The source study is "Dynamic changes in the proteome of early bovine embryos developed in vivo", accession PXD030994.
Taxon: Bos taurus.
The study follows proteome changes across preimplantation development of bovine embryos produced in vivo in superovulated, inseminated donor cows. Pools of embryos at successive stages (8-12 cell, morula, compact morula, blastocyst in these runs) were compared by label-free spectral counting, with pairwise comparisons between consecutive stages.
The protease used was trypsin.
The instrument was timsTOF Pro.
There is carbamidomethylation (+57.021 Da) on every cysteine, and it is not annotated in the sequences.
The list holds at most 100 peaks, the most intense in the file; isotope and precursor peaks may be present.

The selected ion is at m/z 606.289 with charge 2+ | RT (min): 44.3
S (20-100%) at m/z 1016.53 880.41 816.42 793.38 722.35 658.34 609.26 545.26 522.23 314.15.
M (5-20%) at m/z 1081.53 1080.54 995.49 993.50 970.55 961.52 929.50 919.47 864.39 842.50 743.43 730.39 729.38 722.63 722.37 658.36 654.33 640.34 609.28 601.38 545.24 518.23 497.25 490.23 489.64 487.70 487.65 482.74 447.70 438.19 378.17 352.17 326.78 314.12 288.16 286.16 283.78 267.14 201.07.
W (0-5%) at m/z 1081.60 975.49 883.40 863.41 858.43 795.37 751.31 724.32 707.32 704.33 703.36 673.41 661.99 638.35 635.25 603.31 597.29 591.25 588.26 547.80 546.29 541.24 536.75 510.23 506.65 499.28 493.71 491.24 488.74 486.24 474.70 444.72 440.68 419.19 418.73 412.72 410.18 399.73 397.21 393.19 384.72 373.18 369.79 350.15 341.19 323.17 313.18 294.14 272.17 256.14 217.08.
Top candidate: MSLSALSEM[+15.9949]AR
Match probability: 99%
Next best: none
Formula: C48H86N14O18S2; Share of listed intensity explained: 63%; Cleavages seen: 8 of 10; Protein: NACHT, LRR and PYD domains-containing protein 5 (NLRP5, Q647I9); Residues: 82-92; Order not shown by the fragments: M9-R11
Assignments: b2-H2O 201.07, b3-H2O 314.15, y3 393.19, b4 419.19, y9-NH3^2 488.74, b5 490.23, b5 iso1 491.24, y9^2 497.25, y4 522.23, y5-CH4SO 545.26, y5-H2O 591.25, parent-H2O^2 597.29, b6 603.31, y5 609.26, y6-CH4SO 658.34, y6-H2O 704.33, y6 722.35, y7-CH4SO 729.38, y7-CH4SO iso1 730.39, y7 793.38, y8-CH4SO 816.42, y8 880.41, y9-CH4SO 929.50, y9-H2O 975.49, y9 993.50, y10-CH4SO 1016.53, y10 1080.54